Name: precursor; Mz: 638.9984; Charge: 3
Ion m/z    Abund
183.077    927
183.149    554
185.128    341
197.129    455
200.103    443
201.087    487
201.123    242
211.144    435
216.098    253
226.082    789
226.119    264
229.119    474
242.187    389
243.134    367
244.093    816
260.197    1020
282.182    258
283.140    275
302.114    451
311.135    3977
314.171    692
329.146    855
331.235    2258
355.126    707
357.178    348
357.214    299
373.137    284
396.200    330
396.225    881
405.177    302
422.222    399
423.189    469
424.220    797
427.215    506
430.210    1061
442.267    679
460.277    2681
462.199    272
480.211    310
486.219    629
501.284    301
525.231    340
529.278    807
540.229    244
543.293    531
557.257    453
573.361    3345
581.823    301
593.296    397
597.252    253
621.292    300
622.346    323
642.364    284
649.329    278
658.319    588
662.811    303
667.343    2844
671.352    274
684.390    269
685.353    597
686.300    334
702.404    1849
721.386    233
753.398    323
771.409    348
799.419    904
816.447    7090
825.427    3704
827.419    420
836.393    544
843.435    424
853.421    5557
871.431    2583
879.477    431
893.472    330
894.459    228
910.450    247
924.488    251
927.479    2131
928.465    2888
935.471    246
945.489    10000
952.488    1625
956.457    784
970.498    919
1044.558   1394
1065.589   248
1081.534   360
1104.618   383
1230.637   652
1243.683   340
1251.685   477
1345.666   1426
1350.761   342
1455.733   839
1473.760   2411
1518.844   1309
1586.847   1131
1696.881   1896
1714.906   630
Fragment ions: y2 +LK at 260.197 | y3 +A at 331.235 | y4 +E at 460.277 | y5 +L at 573.361 | y6 +E at 702.404 | y7 +N at 816.447 | y8 +E at 945.489 | y9 +V at 1044.558 | y10 +W at 1230.637 | y11 +D at 1345.666 | y12 +K at 1473.760 | y13 +I at 1586.847 | y14 +Q at 1714.906 | y15^2 +A at 893.472 | b2 +EA at 201.087 | b3 +Q at 329.146 | b6 +IKD at 685.353 | b7 +W at 871.431 | b8 +V at 970.498 | y2-H2O at 242.187 | y4-H2O at 442.267 | y6-H2O at 684.390 | y7-NH3 at 799.419 | y8-H2O at 927.479 | y8-NH3 at 928.465 | y14-H2O at 1696.881 | b2-H2O at 183.077 | b3-H2O at 311.135 | b4-H2O at 424.220 | b6-H2O at 667.343 | b7-H2O at 853.421 | b7-H2O^2 at 427.215 | b8-H2O at 952.488 | b9-H2O at 1081.534 | b11-H2O^2 at 662.811 | a7 at 843.435 | internal AL at 185.128 | internal AQ at 200.103 | internal VE-CO at 201.123 | internal EN-CO at 216.098 | internal EN-H2O at 226.082 | internal VE at 229.119 | internal EL at 243.134 | internal EN at 244.093 | internal DW at 302.114 | internal LEA at 314.171 | internal ENE-H2O at 355.126 | internal NEL at 357.178 | internal IKD at 357.214 | internal ENE at 373.137 | internal KDW at 430.210 | internal ENEL at 486.219 | internal KDWV at 529.278 | internal IKDW at 543.293
Candidate sequences:
1) EAQIKDWVENELEALK	0.99
Mods: none
Chemical formula: C85H135N21O29
Matched intensity: 78%
Protein: Fatty acid synthase subunit alpha (FAS2, P19097)
Organism: Saccharomyces cerevisiae
Order not fixed by the main ion series: L15-K16

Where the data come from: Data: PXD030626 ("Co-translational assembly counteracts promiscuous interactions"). The sample analysed here came from Saccharomyces cerevisiae. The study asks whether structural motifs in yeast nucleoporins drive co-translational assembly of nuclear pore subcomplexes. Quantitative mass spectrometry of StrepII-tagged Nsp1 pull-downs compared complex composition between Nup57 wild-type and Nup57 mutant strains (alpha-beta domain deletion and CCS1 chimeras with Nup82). Experimental condition: material: affinity pull-down eluate. The peptides come from proteins digested with trypsin. Instrument: Orbitrap Fusion Lumos. Note that fragments of known charge are reported as if singly charged.